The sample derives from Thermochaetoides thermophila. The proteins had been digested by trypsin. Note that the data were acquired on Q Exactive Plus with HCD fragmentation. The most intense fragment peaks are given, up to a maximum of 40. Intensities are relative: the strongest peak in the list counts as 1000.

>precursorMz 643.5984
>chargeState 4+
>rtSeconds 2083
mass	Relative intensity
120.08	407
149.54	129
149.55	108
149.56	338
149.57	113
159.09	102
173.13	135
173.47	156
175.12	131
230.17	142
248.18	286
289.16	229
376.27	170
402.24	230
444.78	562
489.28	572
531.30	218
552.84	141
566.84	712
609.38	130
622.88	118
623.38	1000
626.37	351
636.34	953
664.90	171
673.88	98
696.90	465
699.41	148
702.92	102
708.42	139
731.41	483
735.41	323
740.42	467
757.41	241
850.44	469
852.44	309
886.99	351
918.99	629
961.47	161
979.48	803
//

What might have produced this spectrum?
(+229.16)-SVDK(+229.16)PFLM(+15.99)SIEDVFSIGGR [very strong]

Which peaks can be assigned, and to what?
* 175.12 = y_1
* 289.16 = y_3
* 402.24 = y_4
* 489.28 = y_5
* 636.34 = y_6
* 735.41 = y_7
* 850.44 = y_8
* 979.48 = y_9
* 531.30 = b_3
* 444.78 = b_4(2+)
* 566.84 = b_6(2+)
* 623.38 = b_7(2+)
* 696.90 = b_8(2+)
* 740.42 = b_9(2+)
* 918.99 = b_12(2+)
* 961.47 = y_9-18
* 731.41 = b_9-18(2+)
* 120.08 = Imm-F
* 230.17 = tag ion

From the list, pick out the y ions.
y1, y3, y4, y5, y6, y7, y8 and y9.